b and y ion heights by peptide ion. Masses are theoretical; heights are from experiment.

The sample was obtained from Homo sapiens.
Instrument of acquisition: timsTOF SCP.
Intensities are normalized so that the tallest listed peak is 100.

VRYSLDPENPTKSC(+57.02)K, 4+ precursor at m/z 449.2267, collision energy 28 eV
-----
#1 mz 256.177 abund 45 "b2"
#2 mz 307.143 abund 65 "y2"
#3 mz 360.689 abund 88 "y6^2"
#4 mz 394.175 abund 100 "y3"
#5 mz 417.711 abund 41 "y7^2"
#6 mz 419.240 abund 14 "b3"
#7 mz 482.232 abund 33 "y8^2"
#8 mz 506.272 abund 43 "b4"
#9 mz 522.270 abund 32 "y4"
#10 mz 530.758 abund 51 "y9^2"
#11 mz 588.272 abund 38 "y10^2"
#12 mz 619.356 abund 26 "b5"
#13 mz 623.318 abund 34 "y5"
#14 mz 720.371 abund 28 "y6"
#15 mz 734.383 abund 40 "b6"
#16 mz 834.414 abund 36 "y7"
-----

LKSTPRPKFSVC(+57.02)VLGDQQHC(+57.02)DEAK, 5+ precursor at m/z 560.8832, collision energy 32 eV
-----
#1 mz 218.150 abund 34 "y2"
#2 mz 242.186 abund 35 "b2"
#3 mz 347.193 abund 48 "y3"
#4 mz 462.219 abund 41 "y4"
#5 mz 508.217 abund 58 "y8^2"
#6 mz 528.322 abund 7 "b9^2"
#7 mz 565.730 abund 58 "y9^2"
#8 mz 594.241 abund 100 "y10^2"
#9 mz 621.372 abund 66 "b11^2"
#10 mz 622.250 abund 45 "y5"
#11 mz 650.783 abund 59 "y11^2"
#12 mz 683.420 abund 19 "b6"
#13 mz 701.387 abund 63 "b12^2"
#14 mz 759.309 abund 71 "y6"
#15 mz 1015.426 abund 29 "y8"
#16 mz 1187.475 abund 9 "y10"
-----

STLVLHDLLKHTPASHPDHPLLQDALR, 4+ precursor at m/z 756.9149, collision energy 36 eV
-----
#1 mz 302.171 abund 38 "b3"
#2 mz 401.239 abund 62 "b4"
#3 mz 474.267 abund 40 "y4"
#4 mz 514.324 abund 42 "b5"
#5 mz 602.326 abund 34 "y5"
#6 mz 637.846 abund 100 "y11^2"
#7 mz 715.410 abund 18 "y6"
#8 mz 749.892 abund 63 "y13^2"
#9 mz 766.409 abund 40 "b7"
#10 mz 785.410 abund 75 "y14^2"
#11 mz 833.937 abund 25 "y15^2"
#12 mz 884.460 abund 37 "y16^2"
#13 mz 925.547 abund 56 "y8"
#14 mz 952.990 abund 73 "y17^2"
#15 mz 1017.037 abund 32 "y18^2"
#16 mz 1062.605 abund 30 "y9"
-----

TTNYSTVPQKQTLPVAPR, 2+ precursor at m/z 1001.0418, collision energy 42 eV
-----
#1 mz 343.209 abund 25 "y3"
#2 mz 539.330 abund 100 "y5"
#3 mz 567.241 abund 58 "b5"
#4 mz 668.289 abund 51 "b6"
#5 mz 767.357 abund 52 "b7"
#6 mz 864.410 abund 58 "b8"
#7 mz 881.520 abund 61 "y8"
#8 mz 1234.727 abund 40 "y11"
#9 mz 1333.795 abund 44 "y12"
#10 mz 1521.875 abund 10 "y14"
-----

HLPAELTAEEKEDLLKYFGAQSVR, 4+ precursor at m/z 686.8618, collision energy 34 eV
-----
#1 mz 245.143 abund 34 "y4^2"
#2 mz 251.150 abund 84 "b2"
#3 mz 331.187 abund 32 "b6^2"
#4 mz 361.219 abund 33 "y3"
#5 mz 419.240 abund 26 "b4"
#6 mz 528.285 abund 59 "y9^2"
#7 mz 548.283 abund 34 "b5"
#8 mz 560.315 abund 17 "y5"
#9 mz 584.827 abund 37 "y10^2"
#10 mz 610.320 abund 42 "b11^2"
#11 mz 617.337 abund 33 "y6"
#12 mz 641.369 abund 37 "y11^2"
#13 mz 661.367 abund 16 "b6"
#14 mz 732.354 abund 16 "b13^2"
#15 mz 762.414 abund 6 "b7"
#16 mz 763.404 abund 27 "y13^2"
#17 mz 764.405 abund 100 "y7"
#18 mz 788.896 abund 38 "b14^2"
#19 mz 827.452 abund 62 "y14^2"
#20 mz 833.452 abund 6 "b8"
#21 mz 891.973 abund 43 "y15^2"
#22 mz 927.468 abund 30 "y8"
#23 mz 1064.552 abund 43 "b18^2"
#24 mz 1099.079 abund 26 "y19^2"
#25 mz 1168.647 abund 12 "y10"
-----

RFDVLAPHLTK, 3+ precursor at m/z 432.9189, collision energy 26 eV
-----
#1 mz 248.160 abund 68 "y2"
#2 mz 298.182 abund 47 "y5^2"
#3 mz 304.177 abund 70 "b2"
#4 mz 333.700 abund 69 "y6^2"
#5 mz 361.245 abund 11 "y3"
#6 mz 419.204 abund 83 "b3"
#7 mz 498.303 abund 62 "y4"
#8 mz 518.272 abund 100 "b4"
#9 mz 595.356 abund 67 "y5"
#10 mz 631.356 abund 46 "b5"
#11 mz 666.393 abund 42 "y6"
#12 mz 702.393 abund 82 "b6"
-----

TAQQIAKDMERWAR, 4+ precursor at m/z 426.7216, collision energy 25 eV
-----
#1 mz 424.713 abund 69 "y6^2"
#2 mz 429.209 abund 24 "b4"
#3 mz 432.235 abund 13 "y3"
#4 mz 482.227 abund 31 "y7^2"
#5 mz 546.274 abund 74 "y8^2"
#6 mz 581.793 abund 100 "y9^2"
#7 mz 588.336 abund 24 "y4"
#8 mz 638.335 abund 38 "y10^2"
#9 mz 702.364 abund 40 "y11^2"
#10 mz 848.420 abund 12 "y6"
-----

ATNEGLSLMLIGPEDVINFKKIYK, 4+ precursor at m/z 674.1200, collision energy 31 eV
-----
#1 mz 310.176 abund 82 "y2"
#2 mz 413.763 abund 54 "y6^2"
#3 mz 416.178 abund 100 "b4"
#4 mz 423.260 abund 53 "y3"
#5 mz 473.199 abund 50 "b5"
#6 mz 527.326 abund 52 "y8^2"
#7 mz 586.283 abund 52 "b6"
#8 mz 634.374 abund 49 "y10^2"
#9 mz 673.315 abund 85 "b7"
#10 mz 679.450 abund 9 "y5"
#11 mz 698.895 abund 45 "y11^2"
#12 mz 747.422 abund 75 "y12^2"
#13 mz 775.932 abund 90 "y13^2"
#14 mz 786.399 abund 65 "b8"
#15 mz 826.519 abund 27 "y6"
#16 mz 832.475 abund 93 "y14^2"
#17 mz 889.017 abund 52 "y15^2"
#18 mz 917.440 abund 42 "b9"
#19 mz 940.561 abund 50 "y7"
#20 mz 1030.524 abund 12 "b10"
#21 mz 1053.646 abund 40 "y8"
-----

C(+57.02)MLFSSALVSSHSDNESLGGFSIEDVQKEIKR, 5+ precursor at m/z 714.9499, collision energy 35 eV
-----
#1 mz 292.078 abund 54 "b2"
#2 mz 401.251 abund 51 "y6^2"
#3 mz 405.162 abund 45 "b3"
#4 mz 416.298 abund 100 "y3"
#5 mz 450.785 abund 56 "y7^2"
#6 mz 508.298 abund 67 "y8^2"
#7 mz 545.341 abund 55 "y4"
#8 mz 552.231 abund 21 "b4"
#9 mz 572.820 abund 73 "y9^2"
#10 mz 629.362 abund 55 "y10^2"
#11 mz 639.263 abund 51 "b5"
#12 mz 672.878 abund 74 "y11^2"
#13 mz 673.436 abund 50 "y5"
#14 mz 726.295 abund 21 "b6"
#15 mz 746.412 abund 67 "y12^2"
#16 mz 774.923 abund 67 "y13^2"
#17 mz 797.332 abund 28 "b7"
#18 mz 801.494 abund 68 "y6"
#19 mz 803.433 abund 79 "y14^2"
#20 mz 883.380 abund 61 "b16^2"
#21 mz 903.491 abund 31 "y16^2"
#22 mz 1015.589 abund 41 "y8"
#23 mz 1040.459 abund 41 "b20^2"
#24 mz 1144.632 abund 8 "y9"
#25 mz 1449.650 abund 37 "b27^2"
-----

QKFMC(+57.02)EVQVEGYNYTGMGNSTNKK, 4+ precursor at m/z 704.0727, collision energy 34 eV
-----
#1 mz 275.208 abund 54 "y2"
#2 mz 348.154 abund 50 "b5^2"
#3 mz 374.701 abund 69 "y7^2"
#4 mz 389.251 abund 64 "y3"
#5 mz 404.229 abund 75 "b3"
#6 mz 412.675 abund 29 "b6^2"
#7 mz 462.209 abund 58 "b7^2"
#8 mz 490.298 abund 34 "y4"
#9 mz 526.239 abund 20 "b8^2"
#10 mz 535.270 abund 70 "b4"
#11 mz 577.330 abund 20 "y5"
#12 mz 600.788 abund 100 "y11^2"
#13 mz 657.809 abund 42 "y12^2"
#14 mz 691.373 abund 58 "y6"
#15 mz 695.300 abund 27 "b5"
#16 mz 748.395 abund 50 "y7"
#17 mz 750.336 abund 59 "b12^2"
#18 mz 767.851 abund 23 "y14^2"
#19 mz 807.358 abund 17 "b13^2"
#20 mz 824.343 abund 18 "b6"
#21 mz 832.373 abund 78 "y15^2"
#22 mz 879.435 abund 7 "y8"
#23 mz 881.907 abund 40 "y16^2"
#24 mz 923.411 abund 9 "b7"
#25 mz 936.457 abund 65 "y9"
#26 mz 1037.504 abund 19 "y10"
#27 mz 1051.470 abund 17 "b8"
-----